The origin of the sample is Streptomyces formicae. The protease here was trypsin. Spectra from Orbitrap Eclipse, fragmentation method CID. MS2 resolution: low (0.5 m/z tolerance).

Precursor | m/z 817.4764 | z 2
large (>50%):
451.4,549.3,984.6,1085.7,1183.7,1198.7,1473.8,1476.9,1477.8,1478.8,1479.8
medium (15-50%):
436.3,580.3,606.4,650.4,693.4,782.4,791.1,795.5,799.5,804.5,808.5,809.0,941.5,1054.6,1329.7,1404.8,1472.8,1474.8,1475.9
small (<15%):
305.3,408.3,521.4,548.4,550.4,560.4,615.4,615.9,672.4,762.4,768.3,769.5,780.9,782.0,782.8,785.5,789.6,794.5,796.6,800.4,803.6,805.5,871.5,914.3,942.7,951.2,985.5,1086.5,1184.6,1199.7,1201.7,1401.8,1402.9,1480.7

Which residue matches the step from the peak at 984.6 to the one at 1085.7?
Gap: 101.1 | Match: threonine (T) | Residue mass: 101.0

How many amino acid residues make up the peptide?
Number of residues: 8.

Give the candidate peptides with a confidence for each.
* (+304.21)-MLTYQLEK(+304.21) (confidence 99%)

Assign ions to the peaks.
a1 = 408.3; b1 = 436.3; y1 = 451.4; a2 = 521.4; b2 = 549.3; b2 isotope = 550.4; y2 = 580.3; b3 = 650.4; y3 = 693.4; a4 = 785.5; b4-H2O = 795.5; b4-H2O isotope = 796.6; y4-H2O = 803.6; y4-NH3 = 804.5; y4-NH3 isotope = 805.5; prec-H2O++ = 808.5; b5 = 941.5; b5 isotope = 942.7; y5 = 984.6; y5 isotope = 985.5; b6 = 1054.6; y6 = 1085.7; y6 isotope = 1086.5; b7 = 1183.7; b7 isotope = 1184.6; y7 = 1198.7; y7 isotope = 1199.7